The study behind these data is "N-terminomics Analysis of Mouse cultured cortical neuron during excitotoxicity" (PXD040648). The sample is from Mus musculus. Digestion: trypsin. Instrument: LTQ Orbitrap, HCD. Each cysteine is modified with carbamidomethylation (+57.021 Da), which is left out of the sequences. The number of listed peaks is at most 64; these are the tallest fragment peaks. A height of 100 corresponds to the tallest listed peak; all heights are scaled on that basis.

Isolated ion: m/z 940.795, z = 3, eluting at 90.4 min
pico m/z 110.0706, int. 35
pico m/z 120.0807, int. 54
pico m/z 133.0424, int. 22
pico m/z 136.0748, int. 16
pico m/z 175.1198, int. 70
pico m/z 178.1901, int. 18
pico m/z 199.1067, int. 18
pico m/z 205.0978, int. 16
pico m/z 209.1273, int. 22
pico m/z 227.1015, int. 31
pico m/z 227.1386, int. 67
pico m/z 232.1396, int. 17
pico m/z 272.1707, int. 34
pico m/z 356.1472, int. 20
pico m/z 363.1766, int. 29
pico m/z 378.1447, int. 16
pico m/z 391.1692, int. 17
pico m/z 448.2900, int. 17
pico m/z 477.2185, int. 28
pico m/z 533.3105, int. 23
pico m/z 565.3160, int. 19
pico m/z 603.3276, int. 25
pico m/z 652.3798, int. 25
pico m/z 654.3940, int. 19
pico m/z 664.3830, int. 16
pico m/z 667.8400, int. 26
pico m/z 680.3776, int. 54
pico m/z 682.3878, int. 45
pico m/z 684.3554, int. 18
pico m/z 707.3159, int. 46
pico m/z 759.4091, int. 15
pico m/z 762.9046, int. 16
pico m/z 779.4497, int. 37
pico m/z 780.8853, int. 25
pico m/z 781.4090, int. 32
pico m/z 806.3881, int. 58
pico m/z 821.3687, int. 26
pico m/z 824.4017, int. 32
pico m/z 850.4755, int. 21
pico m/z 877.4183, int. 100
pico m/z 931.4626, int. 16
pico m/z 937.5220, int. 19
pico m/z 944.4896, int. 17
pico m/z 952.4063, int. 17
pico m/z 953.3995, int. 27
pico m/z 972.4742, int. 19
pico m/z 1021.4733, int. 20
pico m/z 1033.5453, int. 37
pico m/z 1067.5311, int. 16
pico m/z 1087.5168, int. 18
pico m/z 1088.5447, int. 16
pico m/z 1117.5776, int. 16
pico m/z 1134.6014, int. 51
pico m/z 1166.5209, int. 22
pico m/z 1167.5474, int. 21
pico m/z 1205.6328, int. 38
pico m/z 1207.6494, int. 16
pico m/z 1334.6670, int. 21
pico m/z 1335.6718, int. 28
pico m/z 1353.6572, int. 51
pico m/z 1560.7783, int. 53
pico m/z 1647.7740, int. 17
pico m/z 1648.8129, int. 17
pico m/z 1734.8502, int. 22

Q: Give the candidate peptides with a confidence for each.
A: (+28.03)-SK(+28.03)GFGFVCFSSPEEATK(+28.03)AVTEMNGR
Est. probability: 90%

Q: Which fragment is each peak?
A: 877.4183 y(8), 175.1198 y(1), 806.3881 y(7), 680.3776 b(6), 120.0807 imm. F, 1560.7783 y(14), 1134.6014 y(10), 707.3159 y(6), 1205.6328 y(11), 1033.5453 y(9), 779.4497 b(7), 824.4017 y(15)++, 227.1015 int PE, 477.2185 y(4), 1335.6718 y(12) iso1, 667.8400 y(12)++, 603.3276 y(11)++, 780.8853 y(14)++, 652.3798 a(6), 533.3105 b(5), 133.0424 imm. C(cam), 1734.8502 y(16), 1334.6670 y(12), 1021.4733 y(18)++, 356.1472 int PEE, 972.4742 b(17)++, 684.3554 int PEEATK(+28.03), 199.1067 int PE-CO, 232.1396 y(2), 1647.7740 y(15), 1117.5776 y(10)-NH3, 205.0978 int GF

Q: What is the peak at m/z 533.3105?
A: m/z 533.3105: b(5), the first 5 residues (SKGFG), charge 1+.

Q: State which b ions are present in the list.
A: b5, b6, b7 and b17.

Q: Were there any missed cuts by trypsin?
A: Missed sites: 0.